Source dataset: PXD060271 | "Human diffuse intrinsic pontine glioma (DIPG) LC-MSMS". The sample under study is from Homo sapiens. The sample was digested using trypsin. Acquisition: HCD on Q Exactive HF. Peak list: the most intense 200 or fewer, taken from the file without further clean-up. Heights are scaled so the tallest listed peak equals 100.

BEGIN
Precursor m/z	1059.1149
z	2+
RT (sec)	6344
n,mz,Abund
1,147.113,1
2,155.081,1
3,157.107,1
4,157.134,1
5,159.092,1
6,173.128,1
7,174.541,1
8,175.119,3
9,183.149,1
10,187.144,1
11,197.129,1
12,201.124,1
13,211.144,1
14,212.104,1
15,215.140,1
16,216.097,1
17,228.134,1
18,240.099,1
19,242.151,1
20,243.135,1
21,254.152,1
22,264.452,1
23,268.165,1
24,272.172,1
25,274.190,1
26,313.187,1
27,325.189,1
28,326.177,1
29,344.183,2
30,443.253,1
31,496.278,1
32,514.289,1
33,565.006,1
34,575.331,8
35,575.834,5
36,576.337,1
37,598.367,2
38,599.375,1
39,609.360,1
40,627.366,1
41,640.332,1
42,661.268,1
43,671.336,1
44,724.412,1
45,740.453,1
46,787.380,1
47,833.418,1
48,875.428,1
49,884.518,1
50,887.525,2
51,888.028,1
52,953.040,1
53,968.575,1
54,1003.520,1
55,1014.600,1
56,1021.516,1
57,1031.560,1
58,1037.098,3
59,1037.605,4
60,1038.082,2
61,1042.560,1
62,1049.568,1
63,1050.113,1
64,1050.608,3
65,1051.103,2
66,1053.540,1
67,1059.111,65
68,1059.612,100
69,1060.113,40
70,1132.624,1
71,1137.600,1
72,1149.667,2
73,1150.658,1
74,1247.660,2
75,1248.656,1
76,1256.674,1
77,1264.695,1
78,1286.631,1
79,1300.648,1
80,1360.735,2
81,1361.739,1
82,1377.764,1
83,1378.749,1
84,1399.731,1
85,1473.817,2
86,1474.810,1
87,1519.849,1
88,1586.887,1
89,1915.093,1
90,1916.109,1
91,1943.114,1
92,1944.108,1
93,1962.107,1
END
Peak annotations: y1 +R = 175.119, y2 +V = 274.190, y5 +PLN = 598.367, y9 = 1149.667, y9(2+) = 575.331, y10 +D = 1264.695, y11 +L = 1377.764, y15(2+) = 887.525, b2 +TL = 215.140, b3 +E = 344.183, b4 +V = 443.253, b5 +A = 514.289, b6 +L = 627.366, b7 +L = 740.453, b9 +LD = 968.575, b13 = 1519.849, b17 = 1943.114, y1-18 = 157.107, y7-17 = 884.518, y8-17 = 1031.560, y9-17 = 1132.624, y10-17 = 1247.660, y11-17 = 1360.735, y12-17 = 1473.817, y13-17 = 1586.887, b2-18 = 197.129, b3-18 = 326.177, b5-18 = 496.278, b6-18 = 609.360, a2 = 187.144, a6 = 599.375, p-18(2+) = 1050.113, p-17(2+) = 1050.608, p(2+) = 1059.111, int. PL-28 = 183.149, int. PL = 211.144, int. LN = 228.134, int. LE = 243.135, int. PLN = 325.189, y9(2+) iso1 = 575.834, y9(2+) iso2 = 576.337, y15(2+) iso1 = 888.028, p-17(2+) iso1 = 1051.103, p(2+) iso1 = 1059.612, p(2+) iso2 = 1060.113, y10-17 iso1 = 1248.656, y11-17 iso1 = 1361.739, y12-17 iso1 = 1474.810, b17 iso1 = 1944.108
Putative peptide: TLEVALLLDTFFRPLNVR
Probability correct: 0.99
PTMs: none | Calculated mass: 2116.2045 Da | Precursor error: +5.1 ppm | Explained intensity: 89% | Bonds covered: 11 of 17 | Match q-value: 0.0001 | Organism: Homo sapiens | Observed mass: 2116.215 Da | Order not shown by the fragments: T1-L2, T10-R13, P14-N16